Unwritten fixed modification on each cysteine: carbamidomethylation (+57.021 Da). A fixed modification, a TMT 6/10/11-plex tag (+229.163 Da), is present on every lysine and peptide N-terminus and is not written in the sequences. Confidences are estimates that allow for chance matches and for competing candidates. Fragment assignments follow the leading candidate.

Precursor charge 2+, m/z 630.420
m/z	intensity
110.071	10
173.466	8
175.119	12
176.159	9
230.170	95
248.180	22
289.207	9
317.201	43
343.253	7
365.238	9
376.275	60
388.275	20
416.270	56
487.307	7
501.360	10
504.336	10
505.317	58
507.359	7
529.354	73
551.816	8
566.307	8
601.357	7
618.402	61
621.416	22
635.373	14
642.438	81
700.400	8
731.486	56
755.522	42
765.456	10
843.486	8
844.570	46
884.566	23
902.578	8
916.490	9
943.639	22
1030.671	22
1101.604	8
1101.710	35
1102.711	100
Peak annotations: 376.275 (y1 +K), 505.317 (y2 +E), 618.402 (y3 +I), 731.486 (y4 +L), 844.570 (y5 +L), 943.639 (y6 +V), 317.201 (b1 +S), 416.270 (b2 +V), 529.354 (b3 +L), 642.438 (b4 +L), 755.522 (b5 +I), 884.566 (b6 +E), 487.307 (y2-H2O), 289.207 (a1), 388.275 (a2), 501.360 (a3), 621.416 (p-H2O(2+)), 230.170 (whole tag)
Match: SVLLIEK
Assignment confidence: 0.99
Alternative assignments: none
Formula: C53[13C]8H108N10[15N]2O15 | Explained intensity: 70% | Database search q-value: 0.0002 | Protein: Cellobiose dehydrogenase-like protein (CTHT_0022390, G0S434) | Position in protein: 277-283 | Organism: Chaetomium thermophilum

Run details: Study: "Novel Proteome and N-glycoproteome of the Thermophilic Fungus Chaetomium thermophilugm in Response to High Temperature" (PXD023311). The sample material stems from Thermochaetoides thermophila. The sample was digested using trypsin. Instrument and fragmentation method: Q Exactive Plus, HCD.